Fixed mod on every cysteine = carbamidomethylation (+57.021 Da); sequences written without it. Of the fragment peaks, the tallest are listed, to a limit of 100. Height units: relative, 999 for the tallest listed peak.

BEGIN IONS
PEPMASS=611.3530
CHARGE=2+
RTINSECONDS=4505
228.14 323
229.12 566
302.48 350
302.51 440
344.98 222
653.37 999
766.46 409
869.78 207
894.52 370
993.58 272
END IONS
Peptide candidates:
1) VEVQIGGPGPLR: 90%
Mods: none
Monoisotopic mass: 1220.6877 Da
Precursor error: +3.0 ppm
Protein: Lysyl oxidase homolog 3 (LOXL3, P58215)
Protein positions: 430-441
Species: Homo sapiens
Annotation: y7+ at 653.37; y8+ at 766.46; y9+ at 894.52; y10+ at 993.58; b2+ at 229.12; int(VQ) at 228.14

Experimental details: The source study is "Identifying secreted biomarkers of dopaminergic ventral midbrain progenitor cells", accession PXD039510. Sample organism: Homo sapiens. The sample: method: label-free LC-MS/MS, Q Exactive HF-X. Proteins were proteolysed with trypsin. Fragmentation method: HCD.